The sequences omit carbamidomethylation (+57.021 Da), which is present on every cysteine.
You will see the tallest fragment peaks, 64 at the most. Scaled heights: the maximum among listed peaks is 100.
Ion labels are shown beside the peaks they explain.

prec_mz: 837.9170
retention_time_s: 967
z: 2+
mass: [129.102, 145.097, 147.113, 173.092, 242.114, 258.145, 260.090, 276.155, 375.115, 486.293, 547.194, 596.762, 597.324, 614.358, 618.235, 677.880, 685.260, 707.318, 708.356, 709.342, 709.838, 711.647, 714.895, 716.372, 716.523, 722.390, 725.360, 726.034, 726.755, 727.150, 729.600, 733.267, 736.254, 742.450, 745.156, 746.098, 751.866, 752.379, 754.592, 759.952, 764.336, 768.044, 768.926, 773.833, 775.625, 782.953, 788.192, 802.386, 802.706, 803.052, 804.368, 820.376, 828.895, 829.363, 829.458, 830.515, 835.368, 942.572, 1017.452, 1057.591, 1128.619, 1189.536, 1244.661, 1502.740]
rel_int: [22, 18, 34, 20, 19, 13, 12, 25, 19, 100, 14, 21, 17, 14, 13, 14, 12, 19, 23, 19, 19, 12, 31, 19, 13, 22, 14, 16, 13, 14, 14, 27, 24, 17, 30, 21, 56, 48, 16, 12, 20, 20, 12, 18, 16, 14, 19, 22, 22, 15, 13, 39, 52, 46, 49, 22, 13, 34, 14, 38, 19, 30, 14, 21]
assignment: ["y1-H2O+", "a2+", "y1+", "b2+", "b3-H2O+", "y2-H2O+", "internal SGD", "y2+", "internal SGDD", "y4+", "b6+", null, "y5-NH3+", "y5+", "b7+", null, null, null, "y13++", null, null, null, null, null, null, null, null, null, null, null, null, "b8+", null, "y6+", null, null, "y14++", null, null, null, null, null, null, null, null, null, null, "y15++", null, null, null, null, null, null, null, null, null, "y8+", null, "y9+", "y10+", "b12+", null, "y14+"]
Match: ATSGDDADISKQPLEK
Estimated confidence: 0.99
Alternatives: none
Mods: none
Elemental formula: C69H115N19O29
Explained intensity: 43%
Bond coverage: 11 of 15
Peptide ends: one end was not made by the enzyme
Order not shown by the fragments: G4-D6, I9-S10, P13-L14

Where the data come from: Proteolysis: trypsin. Spectra from LTQ Orbitrap Elite, fragmentation method HCD.